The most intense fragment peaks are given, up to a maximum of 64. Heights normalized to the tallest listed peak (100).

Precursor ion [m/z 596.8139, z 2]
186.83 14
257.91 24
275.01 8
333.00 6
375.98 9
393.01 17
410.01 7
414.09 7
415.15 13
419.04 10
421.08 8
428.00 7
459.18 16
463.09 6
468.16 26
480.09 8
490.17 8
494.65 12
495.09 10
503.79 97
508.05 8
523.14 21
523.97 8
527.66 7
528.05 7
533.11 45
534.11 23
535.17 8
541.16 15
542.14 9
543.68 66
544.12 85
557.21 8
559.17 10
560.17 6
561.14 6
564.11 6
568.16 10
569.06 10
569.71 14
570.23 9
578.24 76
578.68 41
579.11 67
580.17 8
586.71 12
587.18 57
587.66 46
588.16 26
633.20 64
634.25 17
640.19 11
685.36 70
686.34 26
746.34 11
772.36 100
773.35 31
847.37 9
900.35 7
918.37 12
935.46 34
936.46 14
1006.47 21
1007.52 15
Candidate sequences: {"GEAYSPEALKK": "very strong, 99%"}
Modifications: none
Calculated monoisotopic mass: 1191.6136 Da
Matched intensity: 41%
Bonds covered: 7 of 10
Order not shown by the fragments: P6-E7, A8-L9
Marked peaks:
772.36 y7
503.79 y9 2+
685.36 y6
587.66 precursor-H2O 2+
935.46 y8
773.35 y7 isotope
468.16 y8 2+
686.34 y6 isotope
257.91 b3
1006.47 y9
393.01 a4
459.18 y4
1007.52 y9 isotope
936.46 y8 isotope
918.37 b9
568.16 y10 2+
275.01 y2
508.05 b5
490.17 b5-H2O
421.08 b4
480.09 a5
900.35 b9-H2O

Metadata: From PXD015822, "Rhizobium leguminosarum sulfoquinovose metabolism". Sample source (organism): Rhizobium cf. leguminosarum. Experimental condition: material: whole cell lysate; treatment: sulfoquinovose. Enzymatic digestion was performed using trypsin. The mass spectrometer used was LTQ Orbitrap Elite, with CID as the fragmentation method. Fragment masses are of low resolution, good to about 0.5 m/z.